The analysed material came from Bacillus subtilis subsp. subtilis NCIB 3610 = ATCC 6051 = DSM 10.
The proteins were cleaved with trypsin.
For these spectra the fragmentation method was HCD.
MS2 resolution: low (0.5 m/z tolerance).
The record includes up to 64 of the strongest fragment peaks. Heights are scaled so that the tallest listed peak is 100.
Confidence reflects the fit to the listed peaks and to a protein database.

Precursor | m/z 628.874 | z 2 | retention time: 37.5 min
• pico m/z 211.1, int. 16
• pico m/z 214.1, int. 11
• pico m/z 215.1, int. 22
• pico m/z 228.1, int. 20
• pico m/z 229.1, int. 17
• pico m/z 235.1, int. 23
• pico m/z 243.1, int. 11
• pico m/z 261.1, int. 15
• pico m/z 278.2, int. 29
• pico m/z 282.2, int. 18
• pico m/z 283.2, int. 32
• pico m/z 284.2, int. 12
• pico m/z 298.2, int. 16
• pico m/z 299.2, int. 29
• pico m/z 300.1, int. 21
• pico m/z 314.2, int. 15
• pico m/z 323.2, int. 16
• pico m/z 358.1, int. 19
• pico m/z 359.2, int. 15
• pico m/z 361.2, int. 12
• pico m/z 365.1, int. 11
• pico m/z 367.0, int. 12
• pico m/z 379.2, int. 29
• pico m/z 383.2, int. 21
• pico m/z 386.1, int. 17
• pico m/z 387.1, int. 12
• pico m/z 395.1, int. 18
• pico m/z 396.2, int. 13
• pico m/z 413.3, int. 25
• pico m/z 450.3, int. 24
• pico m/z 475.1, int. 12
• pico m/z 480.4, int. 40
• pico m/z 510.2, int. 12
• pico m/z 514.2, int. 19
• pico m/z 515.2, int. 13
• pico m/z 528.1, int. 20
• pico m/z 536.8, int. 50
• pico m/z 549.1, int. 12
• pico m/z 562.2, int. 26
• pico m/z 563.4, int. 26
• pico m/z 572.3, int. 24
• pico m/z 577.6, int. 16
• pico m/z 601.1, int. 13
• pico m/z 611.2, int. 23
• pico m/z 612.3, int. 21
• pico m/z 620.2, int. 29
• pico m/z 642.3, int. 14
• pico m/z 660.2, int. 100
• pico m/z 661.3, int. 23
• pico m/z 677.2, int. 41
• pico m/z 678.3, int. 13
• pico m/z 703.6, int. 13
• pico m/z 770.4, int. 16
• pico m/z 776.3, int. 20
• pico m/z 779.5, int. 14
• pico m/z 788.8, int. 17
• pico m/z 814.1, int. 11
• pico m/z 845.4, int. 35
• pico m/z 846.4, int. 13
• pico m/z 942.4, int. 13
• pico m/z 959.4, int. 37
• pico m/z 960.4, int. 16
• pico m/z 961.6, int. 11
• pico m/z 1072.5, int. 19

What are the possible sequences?
LALNGKPIATMK 99%

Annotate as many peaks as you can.
- 261.1: y2-NH3
- 278.2: y2
- 298.2: b3
- 361.2: y3-H2O
- 379.2: y3
- 450.3: y4
- 480.4: y9++
- 536.8: y10++
- 563.4: y5 or y11-H2O++
- 572.3: y11++
- 660.2: y6
- 661.3: y6 isotope
- 770.4: y7-H2O
- 845.4: y8
- 846.4: y8 isotope
- 959.4: y9
- 960.4: y9 isotope
- 1072.5: y10

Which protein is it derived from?
General stress protein 20U (dps, P80879), residues 61 to 72.

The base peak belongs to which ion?
At m/z 660.2: y6, corresponding to the last 6 residues (PIATMK), charge 1+.

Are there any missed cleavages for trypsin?
Missed cleavages: none.